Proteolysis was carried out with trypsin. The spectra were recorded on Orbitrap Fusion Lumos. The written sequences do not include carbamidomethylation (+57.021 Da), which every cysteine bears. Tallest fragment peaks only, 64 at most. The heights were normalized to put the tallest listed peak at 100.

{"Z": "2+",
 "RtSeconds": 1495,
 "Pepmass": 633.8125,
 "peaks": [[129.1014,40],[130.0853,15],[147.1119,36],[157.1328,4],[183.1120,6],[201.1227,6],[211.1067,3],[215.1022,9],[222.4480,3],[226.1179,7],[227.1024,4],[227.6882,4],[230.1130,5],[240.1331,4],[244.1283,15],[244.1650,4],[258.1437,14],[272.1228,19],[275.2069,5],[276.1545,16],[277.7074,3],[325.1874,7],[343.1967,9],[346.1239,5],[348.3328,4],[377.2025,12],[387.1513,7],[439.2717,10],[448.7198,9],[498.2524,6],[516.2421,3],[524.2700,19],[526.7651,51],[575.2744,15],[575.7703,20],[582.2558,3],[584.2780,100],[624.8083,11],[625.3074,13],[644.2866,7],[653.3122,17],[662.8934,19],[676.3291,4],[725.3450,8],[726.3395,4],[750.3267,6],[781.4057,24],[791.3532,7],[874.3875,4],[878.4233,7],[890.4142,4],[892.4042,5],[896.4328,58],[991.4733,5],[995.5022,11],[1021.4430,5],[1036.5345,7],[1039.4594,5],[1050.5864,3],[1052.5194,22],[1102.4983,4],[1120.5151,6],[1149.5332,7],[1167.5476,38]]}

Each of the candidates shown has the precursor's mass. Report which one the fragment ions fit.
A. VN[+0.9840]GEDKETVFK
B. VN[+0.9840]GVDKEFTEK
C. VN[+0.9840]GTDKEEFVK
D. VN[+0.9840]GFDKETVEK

Answer: B (VN[+0.9840]GVDKEFTEK). The matched b and y ions number 12 for A, 19 for B, 12 for C and 14 for D.

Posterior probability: 99%
What each peak is:
129.1014 y1-H2O
130.0853 y1-NH3
147.1119 y1
215.1022 b2
244.1283 a3
258.1437 y2-H2O
272.1228 b3
276.1545 y2
343.1967 VDK internal
377.2025 y3
387.1513 N[+0.9840]GVD internal
448.7198 y7(2+)
498.2524 y8(2+)
524.2700 y4
526.7651 y9(2+)
575.2744 y10-H2O(2+)
575.7703 y10-NH3(2+)
584.2780 y10(2+)
624.8083 precursor-H2O(2+)
625.3074 precursor-H2O(2+) 13C
653.3122 y5
725.3450 b7-H2O
781.4057 y6
878.4233 y7-H2O
890.4142 b8
896.4328 y7
991.4733 b9
995.5022 y8
1052.5194 y9
1102.4983 b10-H2O
1120.5151 b10
1149.5332 y10-H2O
1167.5476 y10